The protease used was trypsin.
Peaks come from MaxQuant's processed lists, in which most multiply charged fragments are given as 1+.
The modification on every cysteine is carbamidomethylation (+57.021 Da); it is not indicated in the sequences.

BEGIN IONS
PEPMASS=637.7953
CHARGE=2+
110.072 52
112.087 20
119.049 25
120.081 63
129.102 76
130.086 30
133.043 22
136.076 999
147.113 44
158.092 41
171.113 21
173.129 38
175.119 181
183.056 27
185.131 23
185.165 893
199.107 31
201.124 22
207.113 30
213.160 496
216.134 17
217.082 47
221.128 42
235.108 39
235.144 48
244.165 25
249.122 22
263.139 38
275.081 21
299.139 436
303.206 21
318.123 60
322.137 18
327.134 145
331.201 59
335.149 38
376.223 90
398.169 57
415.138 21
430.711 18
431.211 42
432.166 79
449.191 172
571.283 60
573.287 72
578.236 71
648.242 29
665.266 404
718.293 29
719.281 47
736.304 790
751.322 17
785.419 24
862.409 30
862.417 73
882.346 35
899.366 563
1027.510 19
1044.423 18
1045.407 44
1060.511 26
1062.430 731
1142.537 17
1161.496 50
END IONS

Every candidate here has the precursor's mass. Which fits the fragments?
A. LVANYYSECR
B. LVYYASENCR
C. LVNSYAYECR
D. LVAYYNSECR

B fits best.

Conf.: very high, 99%
Fragment annotation: 112.087 imm(R-NH3), 133.043 imm(C(cam)), 136.076 imm(Y), 158.092 y1-NH3, 175.119 y1, 185.165 a2, 207.113 internal-YA-CO, 213.160 b2, 217.082 internal-SE, 235.108 internal-YA, 235.144 internal-VY-CO, 263.139 internal-VY, 275.081 internal-NC, 299.139 internal-YY-CO, 318.123 y2-NH3, 322.137 internal-YAS, 327.134 internal-YY, 335.149 y2, 376.223 b3, 398.169 internal-YYA, 432.166 y3-NH3, 449.191 y3, 578.236 y4, 648.242 y5-NH3, 665.266 y5, 718.293 y6-H2O, 719.281 y6-NH3, 736.304 y6, 882.346 y7-NH3, 899.366 y7, 1044.423 y8-H2O, 1045.407 y8-NH3, 1062.430 y8, 1161.496 y9